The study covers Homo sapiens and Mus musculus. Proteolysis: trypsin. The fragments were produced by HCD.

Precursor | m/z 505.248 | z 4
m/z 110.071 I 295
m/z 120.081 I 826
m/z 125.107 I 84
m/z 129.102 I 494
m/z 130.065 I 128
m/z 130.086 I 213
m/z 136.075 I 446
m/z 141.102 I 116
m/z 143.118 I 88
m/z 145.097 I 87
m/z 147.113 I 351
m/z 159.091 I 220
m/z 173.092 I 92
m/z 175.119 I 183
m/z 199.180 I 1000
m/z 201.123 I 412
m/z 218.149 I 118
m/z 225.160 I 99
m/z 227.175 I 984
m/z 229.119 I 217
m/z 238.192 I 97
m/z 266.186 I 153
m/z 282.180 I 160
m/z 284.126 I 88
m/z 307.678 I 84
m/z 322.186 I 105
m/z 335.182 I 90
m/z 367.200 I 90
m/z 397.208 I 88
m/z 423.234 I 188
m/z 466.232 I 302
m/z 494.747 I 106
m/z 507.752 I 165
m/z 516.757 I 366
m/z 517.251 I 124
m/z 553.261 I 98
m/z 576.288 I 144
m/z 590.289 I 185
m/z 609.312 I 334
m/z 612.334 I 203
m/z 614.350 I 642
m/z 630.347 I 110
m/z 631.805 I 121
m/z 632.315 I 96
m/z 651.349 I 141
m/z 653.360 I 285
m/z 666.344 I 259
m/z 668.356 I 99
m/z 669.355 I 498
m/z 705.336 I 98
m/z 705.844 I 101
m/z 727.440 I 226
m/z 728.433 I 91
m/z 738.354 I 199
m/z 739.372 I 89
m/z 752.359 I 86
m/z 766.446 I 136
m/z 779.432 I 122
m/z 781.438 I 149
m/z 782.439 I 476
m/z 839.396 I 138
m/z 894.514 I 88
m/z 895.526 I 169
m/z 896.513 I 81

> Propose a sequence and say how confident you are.
RRSETTAETFTEWTFR
Certainty: 0.99

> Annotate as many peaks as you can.
120.081 -> imm. F | 516.757 -> b9++ | 609.312 -> y4 | 466.232 -> b8++ | 159.091 -> imm. W | 738.354 -> y5 | 423.234 -> y3 | 590.289 -> b10++ | 175.119 -> y1 | 507.752 -> b9-H2O++ | 839.396 -> y6 | 631.805 -> b11-H2O++ | 322.186 -> y2 | 705.336 -> b12++
Apparently also in the isolation window: DLILADYGK/2 at m/z 504.27, with 147.113 -> y1 | 229.119 -> b2 | 367.200 -> y3 | 553.261 -> y5 | 666.344 -> y6 | 779.432 -> y7